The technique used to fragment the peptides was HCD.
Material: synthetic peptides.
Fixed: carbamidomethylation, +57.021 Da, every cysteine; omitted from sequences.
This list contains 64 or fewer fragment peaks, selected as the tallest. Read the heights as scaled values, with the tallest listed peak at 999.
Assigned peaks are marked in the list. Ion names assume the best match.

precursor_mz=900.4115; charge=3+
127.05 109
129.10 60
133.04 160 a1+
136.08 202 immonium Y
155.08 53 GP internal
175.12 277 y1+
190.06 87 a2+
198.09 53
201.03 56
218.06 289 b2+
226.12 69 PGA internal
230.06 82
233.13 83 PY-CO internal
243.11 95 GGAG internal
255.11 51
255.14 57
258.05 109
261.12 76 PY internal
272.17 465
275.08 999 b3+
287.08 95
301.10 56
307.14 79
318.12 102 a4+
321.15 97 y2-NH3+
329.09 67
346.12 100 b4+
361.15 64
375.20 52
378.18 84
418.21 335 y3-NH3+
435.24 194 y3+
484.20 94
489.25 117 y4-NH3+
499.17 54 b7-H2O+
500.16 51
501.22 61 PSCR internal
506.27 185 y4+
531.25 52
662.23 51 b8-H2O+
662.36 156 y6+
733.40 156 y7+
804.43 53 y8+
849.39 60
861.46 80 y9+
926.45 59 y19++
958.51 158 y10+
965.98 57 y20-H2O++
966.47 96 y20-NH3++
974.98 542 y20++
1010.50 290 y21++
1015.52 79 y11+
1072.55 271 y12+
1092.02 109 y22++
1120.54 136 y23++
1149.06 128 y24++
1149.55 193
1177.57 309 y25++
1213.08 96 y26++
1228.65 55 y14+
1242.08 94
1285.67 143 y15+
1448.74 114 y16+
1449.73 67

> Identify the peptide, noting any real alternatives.
CGGAGGGYAPSCRYGGVGGPGAAGVAPYR, firm

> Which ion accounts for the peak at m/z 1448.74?
m/z 1448.74 is identified as y16+, representing the last 16 residues (YGGVGGPGAAGVAPYR), charge 1+.